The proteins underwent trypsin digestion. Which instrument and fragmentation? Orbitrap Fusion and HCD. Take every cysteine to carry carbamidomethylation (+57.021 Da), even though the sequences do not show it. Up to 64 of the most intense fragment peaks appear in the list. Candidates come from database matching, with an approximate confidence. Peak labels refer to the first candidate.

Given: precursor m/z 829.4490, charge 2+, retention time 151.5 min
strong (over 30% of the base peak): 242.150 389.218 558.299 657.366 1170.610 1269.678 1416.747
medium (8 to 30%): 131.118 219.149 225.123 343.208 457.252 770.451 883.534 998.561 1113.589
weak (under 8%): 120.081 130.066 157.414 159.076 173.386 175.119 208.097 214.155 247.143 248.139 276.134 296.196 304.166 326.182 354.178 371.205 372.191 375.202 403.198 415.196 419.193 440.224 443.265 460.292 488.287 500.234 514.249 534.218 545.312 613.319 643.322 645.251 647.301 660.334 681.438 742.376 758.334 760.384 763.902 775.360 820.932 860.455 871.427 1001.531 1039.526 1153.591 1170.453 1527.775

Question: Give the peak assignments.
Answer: 175.119 -> y1 +R, 343.208 -> y3 +PA, 457.252 -> y4 +N, 558.299 -> y5 +T, 657.366 -> y6 +V, 770.451 -> y7 +L, 883.534 -> y8 +L, 998.561 -> y9 +D, 1113.589 -> y10 +D, 1170.610 -> y11 +G, 1269.678 -> y12 +V, 1416.747 -> y13 +F, 242.150 -> b2 +LQ, 389.218 -> b3 +F, 488.287 -> b4 +V, 545.312 -> b5 +G, 660.334 -> b6 +D, 775.360 -> b7 +D, 1001.531 -> b9 +LL, 326.182 -> y3-NH3, 440.224 -> y4-NH3, 1153.591 -> y11-NH3, 1527.775 -> y14-NH3, 763.902 -> y14-H2O++, 225.123 -> b2-NH3, 371.205 -> b3-H2O, 372.191 -> b3-NH3, 758.334 -> b7-NH3, 871.427 -> b8-NH3, 214.155 -> a2, 460.292 -> a4, 820.932 -> parent-NH3++, 219.149 -> internal FV-CO, 247.143 -> internal FV, 248.139 -> internal QF-CO, 276.134 -> internal QF, 304.166 -> internal FVG, 375.202 -> internal QFV, 419.193 -> internal FVGD, 120.081 -> immonium F

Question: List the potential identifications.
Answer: LQFVGDDLLVTNPAR (0.99)